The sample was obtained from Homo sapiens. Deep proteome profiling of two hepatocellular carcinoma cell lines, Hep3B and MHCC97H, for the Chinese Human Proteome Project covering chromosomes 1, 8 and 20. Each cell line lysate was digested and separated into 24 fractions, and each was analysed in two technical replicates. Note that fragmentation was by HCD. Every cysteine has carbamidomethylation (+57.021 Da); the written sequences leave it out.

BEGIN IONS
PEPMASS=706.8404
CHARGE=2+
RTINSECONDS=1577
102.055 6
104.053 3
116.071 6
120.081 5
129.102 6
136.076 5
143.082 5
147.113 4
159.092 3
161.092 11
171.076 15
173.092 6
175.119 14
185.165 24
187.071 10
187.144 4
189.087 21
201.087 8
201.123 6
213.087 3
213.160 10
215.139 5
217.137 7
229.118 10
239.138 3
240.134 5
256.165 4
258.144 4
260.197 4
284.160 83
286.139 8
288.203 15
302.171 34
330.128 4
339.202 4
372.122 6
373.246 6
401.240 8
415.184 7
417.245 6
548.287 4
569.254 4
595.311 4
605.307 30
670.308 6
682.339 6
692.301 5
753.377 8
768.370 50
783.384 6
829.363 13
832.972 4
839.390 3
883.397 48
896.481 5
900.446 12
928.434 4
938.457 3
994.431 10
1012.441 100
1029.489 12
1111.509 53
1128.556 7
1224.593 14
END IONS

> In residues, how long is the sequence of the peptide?
Its length is 12 residues.

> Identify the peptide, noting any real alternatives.
1. STLVEDYGMELR - 0.99

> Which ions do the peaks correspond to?
ion	m/z
y1	175.119
y2	288.203
y3	417.245
y4	548.287
y5	605.307
y6	768.370
y7	883.397
y8	1012.441
y9	1111.509
y10	1224.593
b2	189.087
b3	302.171
b4	401.240
y8-H2O	994.431
b2-H2O	171.076
b3-H2O	284.160
a2	161.092
a4	373.246
LV-CO internal	185.165
TL-CO internal	187.144
VE-CO internal	201.123
LV internal	213.160
TL internal	215.139
VE internal	229.118
immonium E	102.055
immonium M	104.053
immonium Y	136.076
Further peaks fit a co-eluting peptide: EGVVEFASYGDLK [z=2] - y1 147.113, b2 187.071, y2 260.197, b3 286.139, y5 595.311, y6 682.339, y7 753.377, y8 900.446, y9 1029.489, y10 1128.556